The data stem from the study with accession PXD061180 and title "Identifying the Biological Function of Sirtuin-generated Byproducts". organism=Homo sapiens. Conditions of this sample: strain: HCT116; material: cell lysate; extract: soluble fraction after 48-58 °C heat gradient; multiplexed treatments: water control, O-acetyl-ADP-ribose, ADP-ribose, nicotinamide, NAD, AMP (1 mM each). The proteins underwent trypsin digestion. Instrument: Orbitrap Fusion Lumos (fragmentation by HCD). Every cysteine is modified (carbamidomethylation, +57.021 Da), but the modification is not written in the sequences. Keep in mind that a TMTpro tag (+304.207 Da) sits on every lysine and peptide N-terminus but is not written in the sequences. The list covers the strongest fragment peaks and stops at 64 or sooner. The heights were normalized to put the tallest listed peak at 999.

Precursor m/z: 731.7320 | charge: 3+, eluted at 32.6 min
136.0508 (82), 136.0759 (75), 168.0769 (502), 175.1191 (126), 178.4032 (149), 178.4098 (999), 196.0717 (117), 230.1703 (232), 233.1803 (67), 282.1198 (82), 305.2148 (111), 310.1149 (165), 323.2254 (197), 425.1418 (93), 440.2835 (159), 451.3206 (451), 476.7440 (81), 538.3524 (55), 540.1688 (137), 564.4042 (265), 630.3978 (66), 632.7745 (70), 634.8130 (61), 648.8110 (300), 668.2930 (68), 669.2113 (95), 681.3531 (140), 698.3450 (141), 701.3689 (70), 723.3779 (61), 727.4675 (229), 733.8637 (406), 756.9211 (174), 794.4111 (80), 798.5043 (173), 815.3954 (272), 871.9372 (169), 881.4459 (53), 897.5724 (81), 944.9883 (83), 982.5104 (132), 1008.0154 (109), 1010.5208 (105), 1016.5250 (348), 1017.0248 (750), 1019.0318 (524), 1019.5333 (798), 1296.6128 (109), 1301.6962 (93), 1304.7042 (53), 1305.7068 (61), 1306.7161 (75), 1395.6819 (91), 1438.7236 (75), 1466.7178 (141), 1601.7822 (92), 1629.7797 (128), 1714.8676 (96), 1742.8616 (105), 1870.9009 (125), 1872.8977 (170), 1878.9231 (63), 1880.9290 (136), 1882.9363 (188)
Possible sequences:
  NFDRDNTEVAYLK	0.99
Mods: only the fixed ones
Formula: C85[13C]14H155N21[15N]4O30
Cleavages seen: 7 of 12
Organism: Homo sapiens
Observed mass: 2192.174 Da
Peaks accounted for:
- 451.3206: y1
- 733.8637: b10++
- 648.8110: b8++
- 815.3954: b11++
- 564.4042: y2
- 727.4675: y3
- 756.9211: y10++
- 798.5043: y4
- 871.9372: b12++
- 1466.7178: b10
- 698.3450: b9++
- 681.3531: b3
- 1629.7797: b11
- 305.2148: tag ion
- 1296.6128: b8
- 1742.8616: b12
- 1714.8676: a12
- 1601.7822: a11
- 1395.6819: b9
- 476.7440: b5++
- 897.5724: y5
- 1438.7236: a10
- 136.0759: imm. Y